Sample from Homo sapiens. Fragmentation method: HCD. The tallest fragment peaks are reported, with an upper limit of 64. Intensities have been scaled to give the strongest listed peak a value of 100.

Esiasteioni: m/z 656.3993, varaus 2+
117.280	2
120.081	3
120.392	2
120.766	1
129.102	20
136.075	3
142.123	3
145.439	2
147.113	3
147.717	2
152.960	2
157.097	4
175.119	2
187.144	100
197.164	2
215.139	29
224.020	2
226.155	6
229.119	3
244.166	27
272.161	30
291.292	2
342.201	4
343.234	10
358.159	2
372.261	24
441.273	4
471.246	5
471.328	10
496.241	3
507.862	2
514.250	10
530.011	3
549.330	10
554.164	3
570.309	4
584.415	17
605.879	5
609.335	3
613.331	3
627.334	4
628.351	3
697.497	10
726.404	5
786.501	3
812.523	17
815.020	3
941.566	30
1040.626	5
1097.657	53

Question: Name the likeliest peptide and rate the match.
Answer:
#1 TLGVEDILVKPK (prob. 99%)

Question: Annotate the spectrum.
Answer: y1 (147.113); y2 (244.166); y3 (372.261); y4 (471.328); y5 (584.415); y6 (697.497); y7 (812.523); y8 (941.566); y9 (1040.626); y10 (1097.657); y10^2+ (549.330); y11^2+ (605.879); b2 (215.139); b3 (272.161); y1-H2O (129.102); y2-H2O (226.155); a2 (187.144); internal GV (157.097); internal VE (229.119); internal DIL (342.201); internal EDI (358.159); internal DILV (441.273); internal EDIL (471.246)

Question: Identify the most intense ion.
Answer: Peak m/z 187.144 -> a2: the first 2 residues (TL), charge 1+, minus CO.

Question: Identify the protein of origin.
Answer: DNA-directed RNA polymerase I subunit RPA1 (POLR1A, O95602), residues 796 to 807.

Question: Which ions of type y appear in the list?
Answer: y1, y2, y3, y4, y5, y6, y7, y8, y9, y10 and y11.